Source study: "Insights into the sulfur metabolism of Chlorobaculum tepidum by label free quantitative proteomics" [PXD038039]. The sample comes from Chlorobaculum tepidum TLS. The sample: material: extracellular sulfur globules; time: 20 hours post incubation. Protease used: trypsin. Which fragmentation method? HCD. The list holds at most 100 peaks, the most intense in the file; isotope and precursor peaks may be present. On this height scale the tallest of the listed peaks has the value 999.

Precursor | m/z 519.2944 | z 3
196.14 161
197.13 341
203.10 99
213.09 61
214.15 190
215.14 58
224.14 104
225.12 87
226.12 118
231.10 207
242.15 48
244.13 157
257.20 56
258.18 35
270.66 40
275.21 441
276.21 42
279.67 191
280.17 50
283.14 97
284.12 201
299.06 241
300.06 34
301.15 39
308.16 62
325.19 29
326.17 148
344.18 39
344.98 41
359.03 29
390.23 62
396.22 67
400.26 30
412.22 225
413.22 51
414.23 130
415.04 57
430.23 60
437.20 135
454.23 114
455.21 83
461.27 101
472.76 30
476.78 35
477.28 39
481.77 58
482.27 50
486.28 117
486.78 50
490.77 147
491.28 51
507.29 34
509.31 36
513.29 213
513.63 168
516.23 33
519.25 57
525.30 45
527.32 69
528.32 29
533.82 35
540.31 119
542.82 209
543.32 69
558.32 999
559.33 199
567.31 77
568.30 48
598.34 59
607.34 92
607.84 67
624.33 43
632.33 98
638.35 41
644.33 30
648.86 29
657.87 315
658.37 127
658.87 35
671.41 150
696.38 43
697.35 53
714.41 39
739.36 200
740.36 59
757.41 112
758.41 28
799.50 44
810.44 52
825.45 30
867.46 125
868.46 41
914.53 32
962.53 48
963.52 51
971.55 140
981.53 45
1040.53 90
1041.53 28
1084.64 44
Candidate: QLTELGDKLPADKK
Match confidence: very strong
PTMs: none | Bond coverage: 12 of 13 | Protein: Chaperone protein DnaK (dnaK, Q8KEP3) | Measured neutral mass: 1554.861 Da | Residues whose order the peaks leave open: none
Peak annotations: 197.13 -> internal-LT-H2O, 203.10 -> internal-TE-CO, 213.09 -> internal-TE-H2O, 214.15 -> a2, 215.14 -> internal-LT, 224.14 -> b2-H2O, 225.12 -> b2-NH3, 231.10 -> internal-TE, 242.15 -> b2, 244.13 -> internal-DK, 257.20 -> y2-H2O, 258.18 -> y2-NH3, 270.66 -> y5-H2O²⁺, 275.21 -> y2, 276.21 -> y2 M+1, 279.67 -> y5²⁺, 280.17 -> y5²⁺ M+1, 284.12 -> internal-PAD, 301.15 -> internal-GDK, 325.19 -> b3-H2O, 326.17 -> b3-NH3, 344.18 -> internal-LTE, 390.23 -> y3, 400.26 -> y7²⁺, 412.22 -> internal-PADK, 413.22 -> internal-PADK M+1, 414.23 -> internal-LGDK, 454.23 -> b4-H2O, 455.21 -> b4-NH3, 461.27 -> y4, 477.28 -> y9-H2O²⁺, 486.28 -> y9²⁺, 486.78 -> y9²⁺ M+1, 490.77 -> b9-H2O²⁺, 491.28 -> b9-H2O²⁺ M+1, 513.29 -> parent-H2O³⁺, 513.63 -> parent-H2O³⁺ M+1, 533.82 -> y10-H2O²⁺, 540.31 -> y5-H2O, 542.82 -> y10²⁺, 543.32 -> y10²⁺ M+1, 558.32 -> y5, 559.33 -> y5 M+1, 567.31 -> b5-H2O, 568.30 -> b5-NH3, 598.34 -> y11-H2O²⁺, 607.34 -> y11²⁺, 607.84 -> y11²⁺ M+1, 624.33 -> b6-H2O, 632.33 -> b12-H2O²⁺, 648.86 -> y12-H2O²⁺, 657.87 -> y12²⁺, 658.37 -> y12²⁺ M+1, 658.87 -> y12²⁺ M+2, 671.41 -> y6, 696.38 -> b13-H2O²⁺, 714.41 -> y13²⁺, 739.36 -> b7-H2O, 740.36 -> b7-H2O M+1, 799.50 -> y7, 867.46 -> b8-H2O, 868.46 -> b8-H2O M+1, 914.53 -> y8, 971.55 -> y9, 981.53 -> b9-NH3, 1084.64 -> y10